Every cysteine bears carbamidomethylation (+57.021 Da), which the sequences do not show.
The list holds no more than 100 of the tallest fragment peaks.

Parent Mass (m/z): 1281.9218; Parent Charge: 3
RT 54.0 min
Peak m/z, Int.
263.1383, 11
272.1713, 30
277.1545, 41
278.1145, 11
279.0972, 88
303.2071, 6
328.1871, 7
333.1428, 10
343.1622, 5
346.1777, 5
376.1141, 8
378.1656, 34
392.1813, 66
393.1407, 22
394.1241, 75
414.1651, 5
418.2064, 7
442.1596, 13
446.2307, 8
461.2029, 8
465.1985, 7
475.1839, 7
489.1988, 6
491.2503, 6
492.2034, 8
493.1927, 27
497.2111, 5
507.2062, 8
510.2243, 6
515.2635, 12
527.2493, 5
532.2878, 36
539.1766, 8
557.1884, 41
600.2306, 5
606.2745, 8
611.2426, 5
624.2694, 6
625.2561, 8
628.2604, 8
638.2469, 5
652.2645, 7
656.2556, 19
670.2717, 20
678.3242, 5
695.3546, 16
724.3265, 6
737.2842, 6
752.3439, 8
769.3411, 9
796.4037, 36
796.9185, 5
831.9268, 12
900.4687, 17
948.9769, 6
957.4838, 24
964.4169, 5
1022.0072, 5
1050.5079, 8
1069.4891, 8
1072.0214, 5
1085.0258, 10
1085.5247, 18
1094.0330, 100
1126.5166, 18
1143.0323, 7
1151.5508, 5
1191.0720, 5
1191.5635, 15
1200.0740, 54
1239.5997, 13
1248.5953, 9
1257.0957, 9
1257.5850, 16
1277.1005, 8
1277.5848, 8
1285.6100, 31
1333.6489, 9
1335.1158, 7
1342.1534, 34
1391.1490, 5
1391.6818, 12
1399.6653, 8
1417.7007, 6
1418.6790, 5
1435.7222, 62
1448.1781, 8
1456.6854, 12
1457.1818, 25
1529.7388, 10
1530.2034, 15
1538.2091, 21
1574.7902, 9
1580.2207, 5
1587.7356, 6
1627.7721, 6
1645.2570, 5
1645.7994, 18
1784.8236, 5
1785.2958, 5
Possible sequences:
1. IYDYDVYNDLGNPDSGENHARPVLGGSETYPYPR 99%
Molecular formula: C170H243N45O58
Theoretical neutral mass: 3842.7449 Da
Precursor mass error: -0.3 ppm
Share of listed intensity explained: 80%
Cleavages seen: 26 of 33
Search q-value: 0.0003
Stretches of unproven order: I1-Y2, A20-R21, P22-V23, G26-E28, P31-Y32, P33-R34
Peak identities: y20++ (1094.0330), YD internal (279.0972), DYD internal (394.1241), b3+ (392.1813), y13+ (1435.7222), y22++ (1200.0740), YDYD internal (557.1884), b2+ (277.1545), y6+ (796.4037), y4+ (532.2878), y25++ (1342.1534), YDV internal (378.1656), y24++ (1285.6100), y2+ (272.1713), DYDV internal (493.1927), y27++ 13C (1457.1818), y17++ (957.4838), YND internal (393.1407), y28++ (1538.2091), b5+ (670.2717), y10+ (1126.5166), y20-NH3++ (1085.5247), y16++ (900.4687), y5+ (695.3546), y22-NH3++ (1191.5635), y11+ (1239.5997), YDY internal (442.1596), y4-NH3+ (515.2635), y15++ (831.9268), y27++ (1456.6854), VY internal (263.1383), YN internal (278.1145), y20-H2O++ (1085.0258), y14-NH3+ (1574.7902), y23-NH3++ (1248.5953), b6+ (769.3411), y25-NH3++ (1333.6489), y23++ (1257.0957), y26++ (1399.6653), y19++ (1050.5079), y24-NH3++ (1277.1005), y9+ (1069.4891), y27-NH3++ (1448.1781), y21-NH3++ (1143.0323), y3-NH3+ (418.2064), b5-H2O+ (652.2645), y17-NH3++ (948.9769), y13-H2O+ (1417.7007), y29++ (1587.7356), y13-NH3+ (1418.6790), y30++ (1645.2570), NDL internal (343.1622), y26-NH3++ (1391.1490), NPDS internal (414.1651), y18++ (1022.0072), y5-NH3+ (678.3242), PDSGEN internal (600.2306), y21++ (1151.5508), y22-H2O++ (1191.0720)

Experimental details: Digestion: trypsin. Note that fragmentation was by HCD.